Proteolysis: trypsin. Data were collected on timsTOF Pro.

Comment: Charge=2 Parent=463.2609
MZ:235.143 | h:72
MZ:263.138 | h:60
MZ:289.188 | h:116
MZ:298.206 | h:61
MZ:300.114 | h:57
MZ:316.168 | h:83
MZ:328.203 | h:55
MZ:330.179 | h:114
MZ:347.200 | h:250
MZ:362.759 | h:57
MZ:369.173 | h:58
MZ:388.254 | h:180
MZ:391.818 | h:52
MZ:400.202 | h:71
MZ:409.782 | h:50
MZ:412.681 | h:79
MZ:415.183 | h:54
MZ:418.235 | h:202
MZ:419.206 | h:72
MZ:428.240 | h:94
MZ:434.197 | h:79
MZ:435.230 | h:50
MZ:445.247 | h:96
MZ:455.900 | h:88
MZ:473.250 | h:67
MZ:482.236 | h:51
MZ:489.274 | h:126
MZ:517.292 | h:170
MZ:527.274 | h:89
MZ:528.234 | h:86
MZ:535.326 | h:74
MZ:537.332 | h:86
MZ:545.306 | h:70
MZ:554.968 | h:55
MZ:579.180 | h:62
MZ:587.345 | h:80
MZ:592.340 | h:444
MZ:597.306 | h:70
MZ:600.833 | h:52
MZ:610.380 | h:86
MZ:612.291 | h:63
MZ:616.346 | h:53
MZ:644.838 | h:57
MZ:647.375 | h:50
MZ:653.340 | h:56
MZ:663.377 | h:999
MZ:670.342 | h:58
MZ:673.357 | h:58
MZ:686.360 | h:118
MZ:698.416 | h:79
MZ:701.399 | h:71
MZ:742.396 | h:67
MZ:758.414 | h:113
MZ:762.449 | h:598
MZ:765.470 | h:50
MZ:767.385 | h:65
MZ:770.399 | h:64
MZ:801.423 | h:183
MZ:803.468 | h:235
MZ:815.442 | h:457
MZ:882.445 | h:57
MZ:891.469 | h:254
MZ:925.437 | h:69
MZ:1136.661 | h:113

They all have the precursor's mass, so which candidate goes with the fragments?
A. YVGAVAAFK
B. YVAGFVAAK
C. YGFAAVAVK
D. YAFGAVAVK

Candidate B.

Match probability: 0.99
Ion assignments:
235.14,a2
263.14,b2
289.19,y3
316.17,b3-H2O
388.25,y4
535.33,y5
592.34,y6
663.38,y7
762.45,y8